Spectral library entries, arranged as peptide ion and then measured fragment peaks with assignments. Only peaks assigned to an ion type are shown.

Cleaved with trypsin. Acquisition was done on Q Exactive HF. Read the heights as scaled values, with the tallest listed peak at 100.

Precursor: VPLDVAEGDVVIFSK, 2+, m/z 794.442
mz:102.06 int:10 <E immonium>
mz:120.08 int:100 <F immonium>
mz:129.10 int:47 <y1-18>
mz:130.09 int:21 <y1-17>
mz:147.11 int:41 <y1>
mz:169.13 int:38 <a2>
mz:197.13 int:50 <b2>
mz:216.14 int:7 <y2-18>
mz:234.14 int:23 <y2>
mz:286.14 int:6 <DVA internal>
mz:310.21 int:6 <b3>
mz:326.17 int:68 <PLD internal>
mz:328.19 int:6 <LDV internal>
mz:357.17 int:7 <VAEG internal>
mz:360.23 int:8 <VIF internal>
mz:371.19 int:8 <GDVV internal>
mz:381.21 int:34 <y3>
mz:397.25 int:12 <a4>
mz:425.24 int:46 <b4>
mz:494.30 int:20 <y4>
mz:496.27 int:8 <PLDVA internal>
mz:524.30 int:8 <b5>
mz:593.36 int:8 <y5>
mz:692.43 int:7 <y6>
mz:744.90 int:9 <y14^2>
mz:864.48 int:14 <y8>
mz:896.43 int:11 <b9>
mz:993.52 int:18 <y9>
mz:995.50 int:15 <b10>
mz:1064.56 int:33 <y10>
mz:1278.66 int:19 <y12>
How sure: 90%

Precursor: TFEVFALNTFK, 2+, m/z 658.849
mz:102.06 int:10 <E immonium>
mz:120.08 int:95 <F immonium>
mz:129.10 int:31 <y1-18>
mz:130.09 int:14 <y1-17>
mz:147.11 int:27 <y1>
mz:221.13 int:100 <a2>
mz:249.12 int:41 <b2>
mz:294.18 int:11 <y2>
mz:358.18 int:10 <FEV-18 internal>
mz:376.19 int:6 <FEV internal>
mz:378.16 int:18 <b3>
mz:395.23 int:7 <y3>
mz:509.27 int:15 <y4>
mz:622.35 int:11 <y5>
mz:693.38 int:11 <y6>
mz:840.46 int:30 <y7>
mz:939.52 int:10 <y8>
mz:1068.57 int:15 <y9>
How sure: 99%

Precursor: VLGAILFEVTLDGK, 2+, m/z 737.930
mz:102.06 int:12 <E immonium>
mz:120.08 int:100 <F immonium>
mz:129.10 int:44 <y1-18>
mz:130.09 int:14 <y1-17>
mz:147.11 int:37 <y1>
mz:185.16 int:68 <a2>
mz:187.11 int:9 <y2-17>
mz:204.13 int:21 <y2>
mz:213.16 int:33 <b2>
mz:242.15 int:33 <LGA internal>
mz:270.18 int:44 <b3>
mz:313.22 int:21 <a4>
mz:319.16 int:21 <y3>
mz:341.22 int:30 <b4>
mz:355.23 int:18 <LGAI internal>
mz:390.20 int:9 <LFE internal>
mz:432.25 int:14 <y4>
mz:454.30 int:10 <b5>
mz:533.29 int:27 <y5>
mz:632.36 int:18 <y6>
mz:761.40 int:15 <y7>
mz:908.48 int:32 <y8>
mz:1021.56 int:24 <y9>
mz:1134.64 int:12 <y10>
mz:1262.69 int:14 <y12>
How sure: 99%

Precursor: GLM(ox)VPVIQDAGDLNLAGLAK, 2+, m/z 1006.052
mz:101.07 int:10 <Q immonium>
mz:129.10 int:49 <y1-18>
mz:130.09 int:15 <y1-17>
mz:143.12 int:15 <a2>
mz:147.11 int:25 <y1>
mz:171.11 int:25 <b2>
mz:200.14 int:13 <y2-18>
mz:201.12 int:28 <y2-17>
mz:218.15 int:15 <y2>
mz:242.15 int:12 <LAG internal>
mz:244.09 int:6 <DAG internal>
mz:254.15 int:12 <b3-64>
mz:286.14 int:7 <GDL internal>
mz:296.20 int:7 <VPV internal>
mz:310.21 int:10 <PVI internal>
mz:318.15 int:100 <b3>
mz:357.18 int:7 <IQD internal>
mz:388.25 int:11 <y4>
mz:389.22 int:7 <a4>
mz:417.22 int:11 <b4>
mz:438.27 int:8 <PVIQ internal>
mz:459.29 int:10 <y5>
mz:514.27 int:8 <b5>
mz:553.30 int:9 <PVIQD internal>
mz:686.42 int:7 <y7>
mz:797.94 int:12 <y16^2>
mz:971.56 int:13 <y10>
mz:1023.50 int:7 <b10-17>
mz:1042.59 int:14 <y11>
mz:1157.61 int:21 <y12>
mz:1268.65 int:10 <y13-17>
mz:1285.68 int:15 <y13>
mz:1398.76 int:15 <y14>
mz:1594.88 int:39 <y16>
How sure: 99%

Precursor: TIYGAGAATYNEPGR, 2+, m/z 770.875
mz:101.07 int:10 <GA-28 internal>
mz:102.06 int:6 <E immonium>
mz:129.07 int:4 <GA internal>
mz:136.08 int:58 <Y immonium>
mz:155.08 int:5 <PG internal>
mz:158.09 int:6 <y1-17>
mz:173.09 int:5 <AT internal>
mz:175.12 int:39 <y1>
mz:186.09 int:6 <GAG internal>
mz:187.14 int:100 <a2>
mz:197.13 int:11 <b2-18>
mz:200.10 int:4 <AGA internal>
mz:215.14 int:43 <b2>
mz:221.09 int:19 <YG internal>
mz:249.16 int:6 <IY-28 internal>
mz:257.12 int:7 <GAGA internal>
mz:277.15 int:10 <IY internal>
mz:292.13 int:8 <YGA internal>
mz:312.17 int:9 <y3-17>
mz:329.19 int:41 <y3>
mz:349.15 int:4 <YGAG internal>
mz:360.19 int:4 <b3-18>
mz:440.23 int:7 <y4-18>
mz:458.24 int:5 <y4>
mz:488.25 int:4 <b5-18>
mz:545.27 int:6 <b6-18>
mz:572.28 int:12 <y5>
mz:735.34 int:16 <y6>
mz:836.39 int:28 <y7>
mz:907.43 int:33 <y8>
mz:978.47 int:13 <y9>
mz:1035.49 int:41 <y10>
mz:1106.52 int:12 <y11>
mz:1163.54 int:36 <y12>
mz:1326.61 int:30 <y13>
How sure: 99%